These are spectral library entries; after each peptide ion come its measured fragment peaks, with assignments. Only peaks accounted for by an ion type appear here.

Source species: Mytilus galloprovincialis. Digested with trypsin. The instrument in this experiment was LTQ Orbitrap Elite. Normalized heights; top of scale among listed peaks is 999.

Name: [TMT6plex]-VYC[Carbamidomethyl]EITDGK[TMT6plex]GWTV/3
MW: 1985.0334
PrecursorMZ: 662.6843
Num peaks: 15
133.043 127 Imm-C(cam)
136.076 144 Imm-Y
230.170 999 cleaved tag
464.308 87 a2
492.303 390 b2
496.271 92 y7 2+
652.333 239 b3
753.381 184 a4
781.376 484 b4
859.480 115 y6-NH3
876.511 566 y6
894.458 101 b5
991.535 154 y7
1092.588 164 y8
1110.532 111 b7
Certainty: fairly high